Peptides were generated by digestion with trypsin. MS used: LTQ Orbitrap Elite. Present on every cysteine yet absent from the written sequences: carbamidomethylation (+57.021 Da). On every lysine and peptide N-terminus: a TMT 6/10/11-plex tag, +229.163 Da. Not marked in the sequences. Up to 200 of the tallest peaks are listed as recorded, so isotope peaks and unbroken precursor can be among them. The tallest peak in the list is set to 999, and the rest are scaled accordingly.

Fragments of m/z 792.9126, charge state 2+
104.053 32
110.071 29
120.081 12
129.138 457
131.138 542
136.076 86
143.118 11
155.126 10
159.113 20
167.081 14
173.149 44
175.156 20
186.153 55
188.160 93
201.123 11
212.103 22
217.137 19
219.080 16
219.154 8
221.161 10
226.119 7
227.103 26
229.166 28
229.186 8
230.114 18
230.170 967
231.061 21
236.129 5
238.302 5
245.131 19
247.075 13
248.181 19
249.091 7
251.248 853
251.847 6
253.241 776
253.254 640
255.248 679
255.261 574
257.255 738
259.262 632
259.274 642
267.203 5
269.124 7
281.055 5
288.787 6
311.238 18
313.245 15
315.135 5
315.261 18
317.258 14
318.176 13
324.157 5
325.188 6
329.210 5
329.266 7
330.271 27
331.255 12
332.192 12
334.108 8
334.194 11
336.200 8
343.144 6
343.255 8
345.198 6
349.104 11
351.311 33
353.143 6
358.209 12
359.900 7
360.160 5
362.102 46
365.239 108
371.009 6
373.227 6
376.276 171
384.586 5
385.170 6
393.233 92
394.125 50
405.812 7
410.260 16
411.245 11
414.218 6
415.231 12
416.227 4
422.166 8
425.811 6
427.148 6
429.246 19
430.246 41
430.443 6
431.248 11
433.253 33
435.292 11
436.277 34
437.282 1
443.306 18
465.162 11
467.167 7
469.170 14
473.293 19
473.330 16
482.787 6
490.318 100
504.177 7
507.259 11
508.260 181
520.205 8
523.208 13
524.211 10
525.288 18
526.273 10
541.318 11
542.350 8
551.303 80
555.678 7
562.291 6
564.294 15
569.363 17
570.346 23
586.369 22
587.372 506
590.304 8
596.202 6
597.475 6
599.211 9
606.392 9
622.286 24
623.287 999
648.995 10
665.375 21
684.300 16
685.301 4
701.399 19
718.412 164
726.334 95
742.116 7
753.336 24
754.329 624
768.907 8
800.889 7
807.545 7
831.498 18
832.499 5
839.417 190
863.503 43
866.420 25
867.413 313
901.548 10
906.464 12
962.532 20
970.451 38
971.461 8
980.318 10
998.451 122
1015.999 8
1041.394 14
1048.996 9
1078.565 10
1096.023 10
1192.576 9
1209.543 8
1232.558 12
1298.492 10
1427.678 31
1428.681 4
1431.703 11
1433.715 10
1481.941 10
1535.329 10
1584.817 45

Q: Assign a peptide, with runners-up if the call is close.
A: {"YDDMIMPNK": "99%"}

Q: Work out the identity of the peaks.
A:
mz,ion
623.287,b3
230.170,cleaved tag
754.329,b4
131.138,reporter ion
587.372,y3
129.138,reporter ion
867.413,b5
839.417,a5
508.260,b2
376.276,y1
718.412,y4
998.451,b6
365.239,a1
490.318,y2
726.334,a4
393.233,b1
136.076,immonium Y
362.102,internal-DDM
1584.817,parent
970.451,a6
104.053,immonium M
570.346,y3-17
962.532,y6
473.293,y2-17
831.498,y5
569.363,y3-18
1209.543,b8
971.461,a6 M+1
343.144,internal-MPN
360.160,internal-DMI
832.499,y5 M+1

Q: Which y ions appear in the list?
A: y1, y2, y3, y4, y5 and y6.